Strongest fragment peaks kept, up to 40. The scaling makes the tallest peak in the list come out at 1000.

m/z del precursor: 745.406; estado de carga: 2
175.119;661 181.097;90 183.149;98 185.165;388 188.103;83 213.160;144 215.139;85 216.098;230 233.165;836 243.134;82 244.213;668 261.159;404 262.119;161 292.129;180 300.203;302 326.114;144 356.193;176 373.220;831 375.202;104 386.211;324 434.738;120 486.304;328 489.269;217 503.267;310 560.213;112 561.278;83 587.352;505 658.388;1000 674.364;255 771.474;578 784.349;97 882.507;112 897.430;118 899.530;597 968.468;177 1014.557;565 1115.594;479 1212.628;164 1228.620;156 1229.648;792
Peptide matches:
  LFNTDQLATLPTR 99%
Calculated monoisotopic mass: 1488.7936 Da; Matched intensity: 64%; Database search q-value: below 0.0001; Measured neutral mass: 1488.797 Da
Fragment ions: 175.119 [y1], 373.220 [y3], 486.304 [y4], 587.352 [y5], 658.388 [y6], 771.474 [y7], 899.530 [y8], 1014.557 [y9], 1229.648 [y11], 261.159 [b2], 375.202 [b3], 356.193 [y3-17], 882.507 [y8-17], 1212.628 [y11-17], 233.165 [a2], 188.103 [int(NT-28)], 215.139 [int(TL)], 216.098 [int(NT)], 262.119 [int(FN)]

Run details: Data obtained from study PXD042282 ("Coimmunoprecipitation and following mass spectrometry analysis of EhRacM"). organism=Entamoeba histolytica HM-1:IMSS. Experimental condition: strain: HM-1:IMSS; material: trophozoites; genotype: empty vector (pEhEx-HA mock); treatment: DSP crosslinking; medium: BIS medium; extract: anti-HA co-immunoprecipitation eluate. Protease for the digest: trypsin. For these measurements the instrument was Orbitrap Fusion Lumos.